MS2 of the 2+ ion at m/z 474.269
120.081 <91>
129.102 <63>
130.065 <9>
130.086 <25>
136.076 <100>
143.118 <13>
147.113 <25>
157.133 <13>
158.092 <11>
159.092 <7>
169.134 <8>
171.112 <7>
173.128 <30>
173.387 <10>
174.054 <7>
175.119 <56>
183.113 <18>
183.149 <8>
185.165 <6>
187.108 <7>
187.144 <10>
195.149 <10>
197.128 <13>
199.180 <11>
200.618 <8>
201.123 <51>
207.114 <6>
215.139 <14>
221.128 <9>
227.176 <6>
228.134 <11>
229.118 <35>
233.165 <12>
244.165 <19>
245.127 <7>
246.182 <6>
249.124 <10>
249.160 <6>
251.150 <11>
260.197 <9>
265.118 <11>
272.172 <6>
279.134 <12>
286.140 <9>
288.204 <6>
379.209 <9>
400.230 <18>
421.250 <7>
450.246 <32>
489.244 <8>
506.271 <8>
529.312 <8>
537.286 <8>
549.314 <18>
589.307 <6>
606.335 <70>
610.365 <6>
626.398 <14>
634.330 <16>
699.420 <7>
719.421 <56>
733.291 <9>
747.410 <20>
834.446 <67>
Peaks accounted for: y1 = 175.12 | y2 = 288.20 | y3 = 506.27 | y4 = 634.33 | y5 = 747.41 | y6 = 834.45 | b2 = 201.12 | y1-NH3 = 158.09 | y3-NH3 = 489.24 | b2-H2O = 183.11 | a2 = 173.13 | W immonium = 159.09
Match: ISLQW(+31.99)LR
Estimated confidence: 90%
Monoisotopic mass: 946.5236 Da
Cleavages seen: 6 of 6
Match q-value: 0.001

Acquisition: Experimental condition: organism: human gut microbiota; material: fecal microbes (stool). The protease used was trypsin. Instrument: Orbitrap Fusion; fragmentation: HCD.